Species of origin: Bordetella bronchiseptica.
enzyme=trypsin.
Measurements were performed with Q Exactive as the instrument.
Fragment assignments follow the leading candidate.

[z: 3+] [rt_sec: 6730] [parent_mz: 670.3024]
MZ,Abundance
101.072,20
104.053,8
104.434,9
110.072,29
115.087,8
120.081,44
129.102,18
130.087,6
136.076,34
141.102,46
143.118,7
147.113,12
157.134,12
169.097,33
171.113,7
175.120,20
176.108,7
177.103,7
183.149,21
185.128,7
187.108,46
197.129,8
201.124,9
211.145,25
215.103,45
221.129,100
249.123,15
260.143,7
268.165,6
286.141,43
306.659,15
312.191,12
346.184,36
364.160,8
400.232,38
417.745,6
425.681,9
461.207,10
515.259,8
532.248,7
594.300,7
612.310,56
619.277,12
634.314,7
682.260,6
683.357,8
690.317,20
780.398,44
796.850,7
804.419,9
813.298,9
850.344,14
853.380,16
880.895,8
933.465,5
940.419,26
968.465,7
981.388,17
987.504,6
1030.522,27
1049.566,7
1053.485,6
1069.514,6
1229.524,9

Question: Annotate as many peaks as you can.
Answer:
ion	m/z
y_2	187.108
y_4	400.232
y_5	515.259
y_6	612.310
y_6++	306.659
y_8	780.398
y_10	968.465
y_11	1069.514
y_15++	796.850
y_17++	880.895
b_2	249.123
y_2-H2O	169.097
y_6-H2O	594.300
a_2	221.129
PEH internal	364.160
PAPEH internal	532.248
PEHC[Carbamidomethyl]TG internal	682.260
imm(M)	104.053
imm(H)	110.072
imm(F)	120.081

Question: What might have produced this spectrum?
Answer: TFPAPEHC[Carbamidomethyl]TGMPAPDGRPA (prob. 99%)

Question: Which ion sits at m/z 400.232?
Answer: The ion observed at m/z 400.232 is y_4. It represents the last 4 residues (GRPA), charge 1+.

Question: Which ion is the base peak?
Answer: The annotation at m/z 221.129 is a_2, which stands for the first 2 residues (TF), charge 1+, minus CO.

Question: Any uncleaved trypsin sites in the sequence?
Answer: No, none.